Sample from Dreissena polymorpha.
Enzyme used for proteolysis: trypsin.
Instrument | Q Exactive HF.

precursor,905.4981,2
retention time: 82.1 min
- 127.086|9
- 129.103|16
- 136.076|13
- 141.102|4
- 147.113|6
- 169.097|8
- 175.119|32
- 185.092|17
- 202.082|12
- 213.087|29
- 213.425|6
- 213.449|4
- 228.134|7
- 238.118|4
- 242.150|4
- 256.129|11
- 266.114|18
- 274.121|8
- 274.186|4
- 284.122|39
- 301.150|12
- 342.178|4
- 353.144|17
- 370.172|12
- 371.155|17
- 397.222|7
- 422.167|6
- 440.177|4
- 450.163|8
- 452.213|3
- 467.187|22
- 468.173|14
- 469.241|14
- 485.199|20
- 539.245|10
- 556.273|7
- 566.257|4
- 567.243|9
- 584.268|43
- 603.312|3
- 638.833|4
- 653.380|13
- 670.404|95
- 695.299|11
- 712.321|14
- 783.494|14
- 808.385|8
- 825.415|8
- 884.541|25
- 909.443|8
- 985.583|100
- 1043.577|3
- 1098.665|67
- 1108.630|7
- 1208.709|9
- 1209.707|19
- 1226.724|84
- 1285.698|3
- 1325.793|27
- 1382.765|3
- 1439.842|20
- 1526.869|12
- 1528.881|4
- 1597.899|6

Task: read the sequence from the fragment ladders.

Precursor m/z = 905.4981, charge = 2+, neutral mass = 1808.982 Da.

Stepping through the y ions from the C-terminus, beginning from water plus a proton (19.018):
y1 175.119: +156.101 = R
y2 274.186: +99.067 = V
y? 670.404: +396.218 = a stretch of undetermined residues
y? 783.494: +113.090 = L/I
y? 884.541: +101.047 = T
y? 985.583: +101.042 = T
y? 1098.665: +113.082 = L/I
y? 1226.724: +128.059 = Q
y? 1325.793: +99.069 = V
y? 1439.842: +114.049 = N
y? 1526.869: +87.027 = S
y? 1597.899: +71.030 = A
From the last y ion to the intact peptide (MH+): 212.09 = a gap that could be D + P

The b-ion series, read from the N-terminus, with a start of 1.007 (one proton):
b2 213.087: +212.080 = a gap that could be D + P
b3 284.122: +71.035 = A
b4 371.155: +87.033 = S
b5 485.199: +114.044 = N
b6 584.268: +99.069 = V
b7 712.321: +128.053 = Q
b8 825.415: +113.094 = L/I

These singly charged ions give only part of the sequence: {212.080}ASNVQLTTL{396.218}VR. Any L could be I.

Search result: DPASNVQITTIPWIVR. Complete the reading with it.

Gap 212.080 -> DP (212.080)
Gap 396.218 -> PWI (396.216)
Whole peptide: calculated 1808.978 Da, measured 1808.982.

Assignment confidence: firm
Peaks accounted for: {"int. PA-CO": 141.10, "int. PA": 169.10, "y1": 175.12, "a2": 185.09, "int. SN": 202.08, "b2": 213.09, "int. VQ": 228.13, "int. QI": 242.15, "a3": 256.13, "b3-H2O": 266.11, "y2": 274.19, "b3": 284.12, "int. SNV": 301.15, "int. NVQ": 342.18, "b4-H2O": 353.14, "int. PASN": 370.17, "b4": 371.16, "int. IPW": 397.22, "b5-H2O": 467.19, "b5-NH3": 468.17, "int. PASNV": 469.24, "b5": 485.20, "a6": 556.27, "b6-H2O": 566.26, "b6-NH3": 567.24, "b6": 584.27, "y5-NH3": 653.38, "y5": 670.40, "b7-NH3": 695.30, "b7": 712.32, "y6": 783.49, "b8-NH3": 808.39, "b8": 825.42, "y7": 884.54, "b9-NH3": 909.44, "y8": 985.58, "y9": 1098.67, "y10-H2O": 1208.71, "y10-NH3": 1209.71, "y10": 1226.72, "y11": 1325.79, "y12": 1439.84, "y13": 1526.87, "y14": 1597.90}